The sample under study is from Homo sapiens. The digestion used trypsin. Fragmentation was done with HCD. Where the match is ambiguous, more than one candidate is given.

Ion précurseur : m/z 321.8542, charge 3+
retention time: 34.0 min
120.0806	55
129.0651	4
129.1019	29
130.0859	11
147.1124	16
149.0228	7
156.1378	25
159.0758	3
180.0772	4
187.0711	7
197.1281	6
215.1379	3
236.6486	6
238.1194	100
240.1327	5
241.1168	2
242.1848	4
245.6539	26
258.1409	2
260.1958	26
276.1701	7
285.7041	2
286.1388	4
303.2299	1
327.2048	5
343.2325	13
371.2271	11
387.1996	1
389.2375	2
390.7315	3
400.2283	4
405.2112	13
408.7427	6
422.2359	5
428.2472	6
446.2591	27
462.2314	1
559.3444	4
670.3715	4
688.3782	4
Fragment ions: 120.08 is F immonium; 129.10 is y(1)-18; 130.09 is y(1)-17; 147.11 is y(1); 242.18 is y(2)-18; 260.20 is y(2); 276.17 is b(2); 371.23 is y(3)-18; 387.20 is b(3)-18; 389.24 is y(3); 405.21 is b(3); 408.74 is y(7)^2; 428.25 is y(4)-18; 446.26 is y(4); 559.34 is y(5); 670.37 is y(6)-18; 688.38 is y(6)
Interpretation: FKEIGQ(+0.98)LK [99%]
Modified residues: deamidation on Q6 | Backbone bonds with an ion: 7 of 7 | Source protein: Vacuolar protein sorting-associated protein 41 homolog (VPS41, P49754) | Taxon: Homo sapiens | Neutral mass: 962.541 Da | Order not shown by the fragments: none